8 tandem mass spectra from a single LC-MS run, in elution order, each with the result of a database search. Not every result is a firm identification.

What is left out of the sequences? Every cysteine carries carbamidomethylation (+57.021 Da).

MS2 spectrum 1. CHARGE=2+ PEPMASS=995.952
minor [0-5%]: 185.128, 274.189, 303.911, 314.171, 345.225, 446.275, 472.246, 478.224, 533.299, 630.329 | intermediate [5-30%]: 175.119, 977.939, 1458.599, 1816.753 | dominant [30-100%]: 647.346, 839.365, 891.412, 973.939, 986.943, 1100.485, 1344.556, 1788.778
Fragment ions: y1 +R at 175.119, y2 +V at 274.189, y3 +A at 345.225, y4 +T at 446.275, y5 +S at 533.299, y6 +N at 647.346, y8 +ED at 891.412, y16^2 at 839.365, b2 +LA at 185.128, b3 +E at 314.171, b5 +SA at 472.246, b11 at 1100.485, b13 +ED at 1344.556, b14 +N at 1458.599, b18 at 1816.753, y6-NH3 at 630.329, y17-H2O at 1788.778, parent-H2O^2 at 986.943
Proposed peptides:
1. LAESAFGTVSDEDNSTAVR with a sodium ion in place of a proton (+21.982 Da) (unlocalised)	90%

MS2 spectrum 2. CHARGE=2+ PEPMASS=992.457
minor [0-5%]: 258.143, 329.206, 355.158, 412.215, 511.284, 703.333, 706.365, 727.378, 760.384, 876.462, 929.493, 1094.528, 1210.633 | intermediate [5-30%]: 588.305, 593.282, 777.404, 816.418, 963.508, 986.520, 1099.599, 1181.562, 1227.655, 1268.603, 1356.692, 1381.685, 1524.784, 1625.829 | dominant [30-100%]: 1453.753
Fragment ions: y6 at 593.282, y7 +L at 706.365, y8 +A at 777.404, y9 +V at 876.462, y10 +S at 963.508, y11 +M at 1094.528, y12 +S at 1181.562, y13 +S at 1268.603, y14 +L at 1381.685, y8-NH3 at 760.384, internal SVA at 258.143
Proposed peptides:
1. SEGN(deam)DVLSSMSVALGTSNSK	65%
2. SEGNDVLSSMSVALGTSNSK at M+1	20%

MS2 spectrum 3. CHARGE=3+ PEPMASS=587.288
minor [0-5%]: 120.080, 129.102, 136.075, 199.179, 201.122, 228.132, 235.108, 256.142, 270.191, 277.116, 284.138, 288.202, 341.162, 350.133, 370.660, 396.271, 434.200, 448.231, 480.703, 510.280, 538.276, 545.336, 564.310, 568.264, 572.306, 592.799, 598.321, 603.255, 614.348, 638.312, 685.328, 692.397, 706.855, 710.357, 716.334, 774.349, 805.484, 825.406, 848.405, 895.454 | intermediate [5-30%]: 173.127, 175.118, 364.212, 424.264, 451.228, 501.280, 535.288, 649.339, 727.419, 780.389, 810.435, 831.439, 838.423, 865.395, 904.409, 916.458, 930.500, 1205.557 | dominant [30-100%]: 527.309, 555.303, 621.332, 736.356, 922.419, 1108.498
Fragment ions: y1 +R at 175.118, y3 +FE at 451.228, y4 +L at 564.310, y5 +G at 621.332, y6 +N(deam) at 736.356, y7 +E at 865.395, y8 +G at 922.419, y9 +W at 1108.498, y10 +P at 1205.557, b2 +RL at 270.191, b4 +PG at 424.264, b5 +M at 555.303, b8 +PWG at 895.454, b8^2 at 448.231, y3-NH3 at 434.200, y8-H2O at 904.409, b5-NH3 at 538.276, a4 at 396.271, a5 at 527.309, internal PW-CO at 256.142, internal FE at 277.116, internal PW at 284.138, Imm-F at 120.080
Proposed peptides:
1. RLPGMPWGEN(deam)GLFER	99%

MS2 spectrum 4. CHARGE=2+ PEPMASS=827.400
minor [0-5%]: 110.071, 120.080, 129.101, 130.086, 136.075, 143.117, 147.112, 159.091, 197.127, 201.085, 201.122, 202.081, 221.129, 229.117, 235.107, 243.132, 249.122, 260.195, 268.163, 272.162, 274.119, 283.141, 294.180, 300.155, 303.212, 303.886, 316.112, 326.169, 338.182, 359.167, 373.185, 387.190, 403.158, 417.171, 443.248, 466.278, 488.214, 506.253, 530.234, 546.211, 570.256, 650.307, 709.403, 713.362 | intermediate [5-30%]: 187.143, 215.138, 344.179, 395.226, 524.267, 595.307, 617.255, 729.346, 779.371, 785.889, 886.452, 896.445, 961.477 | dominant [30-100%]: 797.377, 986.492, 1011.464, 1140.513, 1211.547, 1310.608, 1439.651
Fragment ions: y1 +K at 147.112, y2 +F at 294.180, y3 +T at 395.226, y4 +E at 524.267, y5 +A at 595.307, y6 +W(ox) at 797.377, y7 +V at 896.445, y8 +D at 1011.464, y9 +E at 1140.513, y10 +A at 1211.547, y11 +V at 1310.608, y12 +E at 1439.651, b2 +TL at 215.138, b3 +E at 344.179, b4 +V at 443.248, y1-H2O at 129.101, y1-NH3 at 130.086, y4-H2O at 506.253, y6-H2O at 779.371, b2-H2O at 197.127, b3-H2O at 326.169, a2 at 187.143, internal AE at 201.085, internal EV-CO at 201.122, internal EV at 229.117, internal LE at 243.132, internal TF at 249.122, internal W(ox)A at 274.119, internal EVA at 300.155, internal AED at 316.112, internal VW(ox)A at 373.185, internal W(ox)AE at 403.158, internal DVW(ox) at 417.171, internal DVW(ox)A at 488.214, internal EDVW(ox) at 546.211, Imm-F at 120.080, Imm-W at 159.091
Proposed peptides:
1. TLEVAEDVW(ox)AETFK	90%

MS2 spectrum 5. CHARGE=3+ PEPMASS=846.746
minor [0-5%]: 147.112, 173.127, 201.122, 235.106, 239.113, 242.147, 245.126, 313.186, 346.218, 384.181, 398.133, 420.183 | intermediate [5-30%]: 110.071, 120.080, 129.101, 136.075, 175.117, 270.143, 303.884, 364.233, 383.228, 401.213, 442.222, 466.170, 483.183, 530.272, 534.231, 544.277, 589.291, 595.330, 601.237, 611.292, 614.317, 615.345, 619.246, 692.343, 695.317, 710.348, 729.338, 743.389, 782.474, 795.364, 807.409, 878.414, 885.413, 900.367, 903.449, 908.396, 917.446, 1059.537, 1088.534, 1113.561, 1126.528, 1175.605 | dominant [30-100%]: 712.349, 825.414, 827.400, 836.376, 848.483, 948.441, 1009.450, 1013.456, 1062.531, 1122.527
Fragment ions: y1 +K at 147.112, y6 at 695.317, y8 +NV at 908.396, y9 +T at 1009.450, y10 +L at 1122.527, b6 at 611.292, b7 +T at 712.349, b8 +L at 825.414, b10 +YA at 1059.537, b10^2 at 530.272, y1-H2O at 129.101, b8-H2O at 807.409, Imm-H at 110.071, Imm-Y at 136.075
Proposed peptides:
1. ASHMALTLYAADGILTNVCSSDVK at M+1	80%

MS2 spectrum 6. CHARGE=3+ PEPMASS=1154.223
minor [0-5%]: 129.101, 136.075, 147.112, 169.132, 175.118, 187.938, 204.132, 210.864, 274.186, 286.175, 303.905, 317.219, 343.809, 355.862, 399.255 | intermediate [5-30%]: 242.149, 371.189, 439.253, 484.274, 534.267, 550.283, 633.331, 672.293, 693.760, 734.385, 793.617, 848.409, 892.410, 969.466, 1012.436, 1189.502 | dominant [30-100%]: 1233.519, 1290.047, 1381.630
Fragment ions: y1 +K at 147.112, y2 +G at 204.132, y3 +L at 317.219, y5 +GC at 534.267, y6 +V at 633.331, y7 +T at 734.385, y23^2 at 1233.519, y24^2 +I at 1290.047, b2 +IQ at 242.149, b3 +E at 371.189, b4 +L at 484.274, y1-H2O at 129.101, internal LTA at 286.175, internal LLTA at 399.255
Proposed peptides:
1. IQELLTAIISAPNARDEDN(deam)EMATDNTVGCLGK	30%
2. IQELLTAIISAPN(deam)ARDEDNEMATDNTVGCLGK	25%
3. IQELLTAIISAPNARDEDNEMATDNTVGCLGK at M+1	20%
4. IQELLTAIISAPNARDEDNEMATDN(deam)TVGCLGK	15%

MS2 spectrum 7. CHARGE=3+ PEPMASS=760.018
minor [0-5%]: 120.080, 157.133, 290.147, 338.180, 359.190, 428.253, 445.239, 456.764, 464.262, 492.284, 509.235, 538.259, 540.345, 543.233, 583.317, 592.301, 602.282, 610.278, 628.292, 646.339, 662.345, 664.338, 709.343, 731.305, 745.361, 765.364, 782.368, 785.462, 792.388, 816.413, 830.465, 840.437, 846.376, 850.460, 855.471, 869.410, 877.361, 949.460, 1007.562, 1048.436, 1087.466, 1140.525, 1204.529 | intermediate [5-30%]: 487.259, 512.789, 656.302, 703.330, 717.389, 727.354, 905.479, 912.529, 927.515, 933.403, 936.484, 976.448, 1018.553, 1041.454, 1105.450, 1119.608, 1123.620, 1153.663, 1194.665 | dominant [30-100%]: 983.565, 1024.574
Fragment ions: y4 at 509.235, y5 +F at 656.302, y6 +W(kyn) at 846.376, y7 +S at 933.403, y8 +D at 1048.436, y9 +G at 1105.450, y10 +V at 1204.529, b8 at 745.361, y4-CH4SO at 445.239, y5-CH4SO at 592.301, y7-CH4SO at 869.410, y9-CH4SO at 1041.454, y10-CH4SO at 1140.525, b7-H2O at 628.292, b8-H2O at 727.354, b9-H2O at 840.437, a2 at 157.133, Imm-F at 120.080
Proposed peptides:
1. ALTADSSVISEVGDSW(kyn)FNTM(ox)K	40%

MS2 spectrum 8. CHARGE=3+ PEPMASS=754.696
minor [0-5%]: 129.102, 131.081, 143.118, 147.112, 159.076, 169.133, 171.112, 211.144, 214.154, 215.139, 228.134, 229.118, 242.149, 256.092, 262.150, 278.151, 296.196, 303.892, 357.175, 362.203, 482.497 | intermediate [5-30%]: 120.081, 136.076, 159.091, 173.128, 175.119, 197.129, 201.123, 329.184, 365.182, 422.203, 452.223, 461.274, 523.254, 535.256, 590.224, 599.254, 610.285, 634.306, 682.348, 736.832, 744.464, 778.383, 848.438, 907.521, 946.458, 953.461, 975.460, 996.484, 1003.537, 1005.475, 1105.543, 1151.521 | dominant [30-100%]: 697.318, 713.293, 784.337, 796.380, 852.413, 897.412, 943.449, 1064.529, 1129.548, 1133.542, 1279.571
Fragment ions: y1 +K at 147.112, y2 +M at 278.151, y3 +S at 365.182, y4 +G at 422.203, y5 +T at 523.254, y6 +S at 610.285, y7 +S at 697.318, y8 +V at 796.380, y9 +F at 943.449, y10 +W at 1129.548, y15^2 at 852.413, b2 +SA at 159.076, b4 +LG at 329.184, b10 at 1005.475, b11 +Q at 1133.542, y1-H2O at 129.102, y8-H2O at 778.383, a2 at 131.081, a11 at 1105.543, internal LG-CO at 143.118, internal PV-CO at 169.133, internal LG at 171.112, internal PV at 197.129, internal ALG at 242.149, internal PVV at 296.196, Imm-F at 120.081, Imm-W at 159.091
Proposed peptides:
1. SALGTEPVVEQWFVSSTGSMK plus a sodium ion in place of a proton (+21.982 Da), site not determined	90%

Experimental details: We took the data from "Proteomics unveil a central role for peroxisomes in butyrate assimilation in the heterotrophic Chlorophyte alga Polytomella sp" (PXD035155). Source species: Polytomella sp. SAG 198.80. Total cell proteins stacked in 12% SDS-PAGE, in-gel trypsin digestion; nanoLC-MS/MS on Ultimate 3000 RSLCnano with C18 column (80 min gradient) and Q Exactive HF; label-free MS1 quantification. Enzyme: trypsin. The mass spectrometer was Q Exactive HF.